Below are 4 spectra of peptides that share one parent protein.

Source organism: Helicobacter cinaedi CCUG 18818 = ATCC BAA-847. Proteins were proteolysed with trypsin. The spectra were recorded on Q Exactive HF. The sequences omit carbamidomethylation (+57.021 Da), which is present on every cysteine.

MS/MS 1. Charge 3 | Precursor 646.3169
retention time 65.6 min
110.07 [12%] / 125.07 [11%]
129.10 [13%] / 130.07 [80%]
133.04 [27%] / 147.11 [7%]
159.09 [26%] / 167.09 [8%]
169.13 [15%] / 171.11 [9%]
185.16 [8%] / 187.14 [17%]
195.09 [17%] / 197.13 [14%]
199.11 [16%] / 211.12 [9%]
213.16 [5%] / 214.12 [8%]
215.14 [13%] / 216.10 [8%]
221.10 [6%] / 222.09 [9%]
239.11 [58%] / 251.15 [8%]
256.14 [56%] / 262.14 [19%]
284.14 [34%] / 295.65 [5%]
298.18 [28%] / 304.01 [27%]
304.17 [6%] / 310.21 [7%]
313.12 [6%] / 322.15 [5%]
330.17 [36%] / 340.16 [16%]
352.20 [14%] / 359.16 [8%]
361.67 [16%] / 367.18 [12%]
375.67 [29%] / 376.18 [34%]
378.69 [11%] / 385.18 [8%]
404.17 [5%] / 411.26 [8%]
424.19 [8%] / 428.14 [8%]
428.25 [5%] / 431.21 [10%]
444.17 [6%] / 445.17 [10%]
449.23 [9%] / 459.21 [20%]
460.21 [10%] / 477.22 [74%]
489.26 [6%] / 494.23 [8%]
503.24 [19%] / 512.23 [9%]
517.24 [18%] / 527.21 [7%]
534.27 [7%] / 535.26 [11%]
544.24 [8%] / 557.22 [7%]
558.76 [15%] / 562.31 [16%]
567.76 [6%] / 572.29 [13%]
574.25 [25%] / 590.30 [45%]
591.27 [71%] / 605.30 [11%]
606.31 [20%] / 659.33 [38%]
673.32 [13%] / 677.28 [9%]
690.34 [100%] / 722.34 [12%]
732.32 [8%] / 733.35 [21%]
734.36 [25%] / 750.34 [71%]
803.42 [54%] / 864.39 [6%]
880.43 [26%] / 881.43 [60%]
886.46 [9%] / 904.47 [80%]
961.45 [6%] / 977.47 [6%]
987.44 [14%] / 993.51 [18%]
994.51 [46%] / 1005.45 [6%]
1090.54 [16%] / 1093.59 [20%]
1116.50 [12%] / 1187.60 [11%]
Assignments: 147.11 = y1 +K | 262.14 = y2 +D | 376.18 = y3 +N | 591.27 = y5 +NT | 690.34 = y6 +V | 803.42 = y7 +I | 904.47 = y8 +T | 1090.54 = y9 +W | 1187.60 = y10 +P | 239.11 = b2 +TH | 340.16 = b3 +T | 477.22 = b4 +H | 590.30 = b5 +I | 295.65 = b5++ | 750.34 = b6 +C | 375.67 = b6++ | 424.19 = b7++ +P | 517.24 = b8++ +W | 567.76 = b9++ +T | 129.10 = y1-H2O | 359.16 = y3-NH3 | 460.21 = y4-NH3 | 574.25 = y5-NH3 | 673.32 = y6-NH3 | 886.46 = y8-H2O | 221.10 = b2-H2O | 322.15 = b3-H2O | 459.21 = b4-H2O | 572.29 = b5-H2O | 732.32 = b6-H2O | 1116.50 = b9-H2O | 558.76 = b9-H2O++ | 722.34 = b12-NH3++ | 211.12 = a2 | 449.23 = a4 | 562.31 = a5 | 185.16 = internal IV-CO | 187.14 = internal TI-CO | 197.13 = internal TI-H2O | 213.16 = internal IV | 214.12 = internal VN | 215.14 = internal TI | 216.10 = internal NT | 251.15 = internal HI | 256.14 = internal PW-CO | 284.14 = internal PW | 352.20 = internal THI | 428.25 = internal TIVN | 444.17 = internal CPW | 489.26 = internal HTHI | 512.23 = internal THIC | 110.07 = Imm-H | 133.04 = Imm-C(cam) | 159.09 = Imm-W
Putative peptide: THTHICPWTIVNTNDK [almost certain]

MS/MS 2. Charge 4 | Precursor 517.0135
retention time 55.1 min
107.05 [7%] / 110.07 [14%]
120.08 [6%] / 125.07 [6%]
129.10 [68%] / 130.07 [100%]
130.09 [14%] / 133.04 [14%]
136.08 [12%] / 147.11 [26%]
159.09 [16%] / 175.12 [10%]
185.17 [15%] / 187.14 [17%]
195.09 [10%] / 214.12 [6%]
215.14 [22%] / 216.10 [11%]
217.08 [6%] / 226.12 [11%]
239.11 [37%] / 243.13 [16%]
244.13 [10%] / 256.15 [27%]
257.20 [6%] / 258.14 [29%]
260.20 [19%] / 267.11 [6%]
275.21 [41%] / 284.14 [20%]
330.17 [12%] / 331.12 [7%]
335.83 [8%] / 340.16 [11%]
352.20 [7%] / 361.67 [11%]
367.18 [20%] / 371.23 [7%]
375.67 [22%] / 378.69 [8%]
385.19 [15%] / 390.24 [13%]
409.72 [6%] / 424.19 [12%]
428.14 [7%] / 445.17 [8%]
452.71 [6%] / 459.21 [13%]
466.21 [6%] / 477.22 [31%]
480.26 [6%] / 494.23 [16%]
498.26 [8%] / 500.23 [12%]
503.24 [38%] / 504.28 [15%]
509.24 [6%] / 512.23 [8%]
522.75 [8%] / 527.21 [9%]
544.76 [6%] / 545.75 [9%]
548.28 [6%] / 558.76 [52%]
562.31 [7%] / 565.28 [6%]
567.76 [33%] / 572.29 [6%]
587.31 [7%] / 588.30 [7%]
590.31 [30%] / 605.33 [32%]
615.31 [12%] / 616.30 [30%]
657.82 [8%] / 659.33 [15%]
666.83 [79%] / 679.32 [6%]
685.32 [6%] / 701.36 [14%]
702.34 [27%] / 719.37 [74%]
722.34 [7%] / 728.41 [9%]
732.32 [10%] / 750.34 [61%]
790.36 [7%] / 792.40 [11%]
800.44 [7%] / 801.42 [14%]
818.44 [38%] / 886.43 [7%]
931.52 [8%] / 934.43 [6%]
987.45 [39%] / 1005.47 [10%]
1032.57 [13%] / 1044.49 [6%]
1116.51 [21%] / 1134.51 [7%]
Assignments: 147.11 = y1 +K | 275.21 = y2 +K | 390.24 = y3 +D | 504.28 = y4 +N | 605.33 = y5 +T | 719.37 = y6 +N | 818.44 = y7 +V | 409.72 = y7++ | 931.52 = y8 +I | 1032.57 = y9 +T | 239.11 = b2 +TH | 340.16 = b3 +T | 477.22 = b4 +H | 590.31 = b5 +I | 750.34 = b6 +C | 375.67 = b6++ | 1134.51 = b9 +PWT | 567.76 = b9++ | 129.10 = y1-H2O | 130.09 = y1-NH3 | 257.20 = y2-H2O | 244.13 = y4-NH3++ | 587.31 = y5-H2O | 588.30 = y5-NH3 | 701.36 = y6-H2O | 702.34 = y6-NH3 | 801.42 = y7-NH3 | 459.21 = b4-H2O | 572.29 = b5-H2O | 732.32 = b6-H2O | 1116.51 = b9-H2O | 558.76 = b9-H2O++ | 722.34 = b12-NH3++ | 562.31 = a5 | 187.14 = internal TI-CO | 214.12 = internal VN | 215.14 = internal TI | 216.10 = internal NT | 256.15 = internal PW-CO | 284.14 = internal PW | 331.12 = internal TND | 352.20 = internal THI | 367.18 = internal PWT-H2O | 385.19 = internal PWT | 445.17 = internal NTND | 512.23 = internal THIC | 110.07 = Imm-H | 133.04 = Imm-C(cam) | 159.09 = Imm-W
Putative peptide: THTHICPWTIVNTNDKK [almost certain]

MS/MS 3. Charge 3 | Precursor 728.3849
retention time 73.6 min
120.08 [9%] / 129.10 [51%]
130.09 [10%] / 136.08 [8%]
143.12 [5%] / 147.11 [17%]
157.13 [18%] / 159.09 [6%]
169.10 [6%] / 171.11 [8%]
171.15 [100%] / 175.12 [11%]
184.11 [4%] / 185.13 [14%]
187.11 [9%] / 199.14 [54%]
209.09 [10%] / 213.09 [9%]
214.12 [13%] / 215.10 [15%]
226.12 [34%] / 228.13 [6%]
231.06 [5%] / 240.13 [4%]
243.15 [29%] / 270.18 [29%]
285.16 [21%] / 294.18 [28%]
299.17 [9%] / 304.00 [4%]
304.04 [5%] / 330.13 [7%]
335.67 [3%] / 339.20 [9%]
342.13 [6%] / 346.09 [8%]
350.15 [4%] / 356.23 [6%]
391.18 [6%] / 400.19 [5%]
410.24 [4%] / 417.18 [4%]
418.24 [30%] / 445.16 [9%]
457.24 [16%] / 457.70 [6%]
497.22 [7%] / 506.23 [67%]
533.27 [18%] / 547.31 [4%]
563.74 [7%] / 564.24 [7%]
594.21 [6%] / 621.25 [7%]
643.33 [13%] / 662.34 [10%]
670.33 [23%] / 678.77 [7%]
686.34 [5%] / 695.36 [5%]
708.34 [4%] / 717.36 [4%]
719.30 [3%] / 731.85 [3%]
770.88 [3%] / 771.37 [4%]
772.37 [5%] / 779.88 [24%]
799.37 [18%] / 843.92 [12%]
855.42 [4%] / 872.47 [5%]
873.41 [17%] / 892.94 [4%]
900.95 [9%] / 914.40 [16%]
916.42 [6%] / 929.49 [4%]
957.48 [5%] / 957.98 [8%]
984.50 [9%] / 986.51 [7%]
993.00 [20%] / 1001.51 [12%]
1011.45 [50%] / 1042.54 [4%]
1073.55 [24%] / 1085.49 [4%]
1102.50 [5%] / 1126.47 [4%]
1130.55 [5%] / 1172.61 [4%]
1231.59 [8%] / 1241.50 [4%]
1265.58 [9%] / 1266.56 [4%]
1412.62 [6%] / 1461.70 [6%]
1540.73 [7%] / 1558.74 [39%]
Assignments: 147.11 = y1 +K | 294.18 = y2 +F | 457.24 = y3 +Y | 643.33 = y4 +W | 772.37 = y5 +E | 873.41 = y6 +T | 1001.51 = y7 +K | 1130.55 = y8 +E | 1231.59 = y9 +T | 1461.70 = y11 +TE | 1558.74 = y12 +P | 779.88 = y12++ | 843.92 = y13++ +K | 900.95 = y14++ +N | 957.48 = y15++ +L | 993.00 = y16++ +A | 662.34 = y16+++ | 1042.54 = y17++ +V | 695.36 = y17+++ | 199.14 = b2 +VV | 270.18 = b3 +A | 129.10 = y1-H2O | 130.09 = y1-NH3 | 1540.73 = y12-H2O | 770.88 = y12-H2O++ | 771.37 = y12-NH3++ | 171.15 = a2 | 299.17 = internal ALN | 356.23 = internal LNK | 417.18 = internal TEW | 686.34 = internal PTETEK | 120.08 = Imm-F | 136.08 = Imm-Y | 159.09 = Imm-W | 957.98 = y15++ M+1
Putative peptide: VVALNKPTETEKTEWYFK [almost certain]

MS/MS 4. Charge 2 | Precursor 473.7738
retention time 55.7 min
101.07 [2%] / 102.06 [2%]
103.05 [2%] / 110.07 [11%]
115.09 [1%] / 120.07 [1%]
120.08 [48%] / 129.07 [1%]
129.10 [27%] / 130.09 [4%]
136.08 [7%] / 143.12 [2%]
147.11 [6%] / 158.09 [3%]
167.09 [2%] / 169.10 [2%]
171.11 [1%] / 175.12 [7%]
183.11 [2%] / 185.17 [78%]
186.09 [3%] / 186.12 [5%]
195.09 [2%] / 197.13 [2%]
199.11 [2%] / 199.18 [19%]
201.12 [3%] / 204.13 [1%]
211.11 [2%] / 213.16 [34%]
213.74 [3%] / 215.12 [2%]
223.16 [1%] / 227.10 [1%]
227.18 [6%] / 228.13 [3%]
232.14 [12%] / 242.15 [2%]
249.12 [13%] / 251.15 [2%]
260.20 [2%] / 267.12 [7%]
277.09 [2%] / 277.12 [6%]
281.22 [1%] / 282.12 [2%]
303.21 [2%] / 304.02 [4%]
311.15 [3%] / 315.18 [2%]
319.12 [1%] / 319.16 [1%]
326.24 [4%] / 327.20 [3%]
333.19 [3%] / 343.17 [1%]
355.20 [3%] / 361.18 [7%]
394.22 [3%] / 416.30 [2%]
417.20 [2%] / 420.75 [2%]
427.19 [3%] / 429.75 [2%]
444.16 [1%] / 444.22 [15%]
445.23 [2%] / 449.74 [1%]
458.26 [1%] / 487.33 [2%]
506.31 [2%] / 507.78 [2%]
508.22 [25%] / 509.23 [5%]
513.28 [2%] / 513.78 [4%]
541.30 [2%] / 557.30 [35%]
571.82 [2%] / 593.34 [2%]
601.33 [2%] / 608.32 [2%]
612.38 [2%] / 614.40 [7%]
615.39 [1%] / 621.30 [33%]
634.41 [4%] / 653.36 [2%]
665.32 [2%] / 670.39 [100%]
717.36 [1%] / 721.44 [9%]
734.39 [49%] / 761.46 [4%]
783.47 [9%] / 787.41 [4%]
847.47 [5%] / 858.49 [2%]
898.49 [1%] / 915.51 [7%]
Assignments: 175.12 = y1 +R | 232.14 = y2 +G | 361.18 = y3 +E | 508.22 = y4 +M[Oxidation] | 621.30 = y5 +I | 311.15 = y5++ | 734.39 = y6 +I | 847.47 = y7 +I | 213.16 = b2 +VI | 326.24 = b3 +I | 158.09 = y1-NH3 | 215.12 = y2-NH3 | 343.17 = y3-H2O | 444.22 = y4-CH4SO | 557.30 = y5-CH4SO | 670.39 = y6-CH4SO | 717.36 = y6-NH3 | 783.47 = y7-CH4SO | 185.17 = a2 | 102.06 = Imm-E
Putative peptide: VIIIM[Oxidation]EGR [almost certain]
Probable co-eluting peptide: FEVQGHSFAIRK [z=3] - 147.11 = y1 | 277.12 = b2 | 303.21 = y2 | 416.30 = y3 | 487.33 = y4 | 634.41 = y5 | 721.44 = y6 | 915.51 = y8

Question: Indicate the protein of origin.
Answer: ADP/GDP-polyphosphate phosphotransferase (ppk2, A0AAI8MHA8).

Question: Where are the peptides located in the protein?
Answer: VIIIMEGR (59-66), VVALNKPTETEKTEWYFK (89-106), THTHICPWTIVNTNDK (218-233), THTHICPWTIVNTNDKK (218-234).

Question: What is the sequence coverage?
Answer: Coverage: 43 of 359 residues, 12%.